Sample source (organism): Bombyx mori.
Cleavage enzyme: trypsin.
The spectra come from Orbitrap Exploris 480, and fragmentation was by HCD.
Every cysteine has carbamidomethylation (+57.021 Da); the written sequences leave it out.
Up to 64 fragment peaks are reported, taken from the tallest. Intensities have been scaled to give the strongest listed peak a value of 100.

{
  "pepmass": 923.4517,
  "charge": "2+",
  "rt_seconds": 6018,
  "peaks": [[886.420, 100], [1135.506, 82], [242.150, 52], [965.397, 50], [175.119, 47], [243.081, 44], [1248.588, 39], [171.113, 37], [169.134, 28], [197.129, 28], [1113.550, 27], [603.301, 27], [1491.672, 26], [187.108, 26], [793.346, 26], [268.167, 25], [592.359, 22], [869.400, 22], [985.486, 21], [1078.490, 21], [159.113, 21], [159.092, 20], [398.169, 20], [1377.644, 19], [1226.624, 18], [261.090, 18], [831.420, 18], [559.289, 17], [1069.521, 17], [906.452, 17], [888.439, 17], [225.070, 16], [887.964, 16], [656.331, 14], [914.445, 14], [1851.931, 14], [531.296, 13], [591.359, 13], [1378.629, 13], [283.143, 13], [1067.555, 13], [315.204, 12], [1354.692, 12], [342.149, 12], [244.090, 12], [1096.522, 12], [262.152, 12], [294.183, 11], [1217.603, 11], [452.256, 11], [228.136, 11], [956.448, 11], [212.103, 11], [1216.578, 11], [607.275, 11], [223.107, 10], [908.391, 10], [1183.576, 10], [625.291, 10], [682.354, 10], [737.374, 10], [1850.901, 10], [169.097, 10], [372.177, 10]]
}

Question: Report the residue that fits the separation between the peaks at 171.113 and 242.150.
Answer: The gap comes to 71.037. The residue that fits is alanine (A), residue mass 71.037.

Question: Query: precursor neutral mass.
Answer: 1844.889 Da, from (m/z − 1.00728) × 2.

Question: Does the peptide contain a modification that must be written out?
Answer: No, there is none to report.

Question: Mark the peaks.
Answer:
175.119: y1
262.152: y2
607.275: y5
793.346: y6
965.397: y8
1078.490: y9
1135.506: y10
1248.588: y11
1377.644: y12
1491.672: y13
171.113: b2
242.150: b3
452.256: b5-NH3
914.445: p-H2O++
228.136: int GLG
159.092: immonium W

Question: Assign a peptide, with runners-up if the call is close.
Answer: VAALNELGLGDWSEESR (confidence 0.99)

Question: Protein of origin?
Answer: Fibronectin type-III domain-containing protein (101744329, A0A8R1WIL4), residues 876 to 892.

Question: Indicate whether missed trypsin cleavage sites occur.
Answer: None.

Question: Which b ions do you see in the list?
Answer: b2 and b3.